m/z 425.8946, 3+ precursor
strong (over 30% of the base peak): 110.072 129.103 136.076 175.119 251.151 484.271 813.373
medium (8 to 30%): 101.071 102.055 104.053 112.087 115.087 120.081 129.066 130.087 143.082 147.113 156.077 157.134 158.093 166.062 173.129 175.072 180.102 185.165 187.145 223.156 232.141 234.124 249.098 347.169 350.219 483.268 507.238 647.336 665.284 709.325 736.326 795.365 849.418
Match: IVLHPDTEHSK
Confidence in the match: tentative
Alternative assignments: nothing close
Observed mass: 1274.662 Da
Peak labels:
147.113  y1
813.373  y7
129.103  y1-H2O
130.087  y1-NH3
795.365  y7-H2O
185.165  a2
350.219  int VLH
102.055  immonium E
110.072  immonium H

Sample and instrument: Species: Homo sapiens. Sample details: strain: HCT116 RAD21-mAID-mClover OsTIR1; material: chromatin-bound protein immunoprecipitate. Proteins were proteolysed with trypsin. Data were collected on Q Exactive. Where isotope peaks gave a fragment's charge, it was converted to its singly charged m/z.